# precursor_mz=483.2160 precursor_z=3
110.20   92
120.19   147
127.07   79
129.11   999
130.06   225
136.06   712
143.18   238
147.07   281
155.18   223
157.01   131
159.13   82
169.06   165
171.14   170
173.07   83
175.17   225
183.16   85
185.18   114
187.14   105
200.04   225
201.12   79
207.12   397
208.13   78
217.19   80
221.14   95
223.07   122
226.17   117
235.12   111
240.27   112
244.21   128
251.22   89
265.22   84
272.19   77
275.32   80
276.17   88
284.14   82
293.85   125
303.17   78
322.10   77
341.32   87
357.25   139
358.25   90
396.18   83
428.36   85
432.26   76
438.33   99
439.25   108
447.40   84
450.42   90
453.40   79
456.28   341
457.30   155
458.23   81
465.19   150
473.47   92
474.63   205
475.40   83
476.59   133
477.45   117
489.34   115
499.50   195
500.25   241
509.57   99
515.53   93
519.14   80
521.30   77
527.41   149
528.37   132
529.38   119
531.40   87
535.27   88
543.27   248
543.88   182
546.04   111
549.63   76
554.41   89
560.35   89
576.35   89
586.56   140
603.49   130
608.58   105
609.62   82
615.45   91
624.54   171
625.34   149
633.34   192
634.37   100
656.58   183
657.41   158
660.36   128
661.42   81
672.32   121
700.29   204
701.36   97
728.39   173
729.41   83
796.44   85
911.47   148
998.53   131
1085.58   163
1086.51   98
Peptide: GAAYSSDDNKYEK
Chance of being right: 0.99
Modified residues: none
Molecular formula: C61H90N16O25
Protein: Membrane protein insertase YidC (yidC, P57131)
Order not shown by the fragments: G1-A2, D8-K10
Identified fragments: y1 147.07, y2 276.17, y3 439.25, y6 796.44, y7 911.47, y7^2 456.28, y8 998.53, y9 1085.58, y9^2 543.27, y11^2 660.36, b2 129.11, b3 200.04, imm(Y) 136.06, y9 iso1 1086.51

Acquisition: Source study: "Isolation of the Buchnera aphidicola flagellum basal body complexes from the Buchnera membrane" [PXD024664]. Sample organism: Buchnera aphidicola str. APS (Acyrthosiphon pisum). The enzyme used for digestion was trypsin. For these measurements the instrument was Orbitrap Fusion. Expect fragment mass errors of up to 0.5 m/z.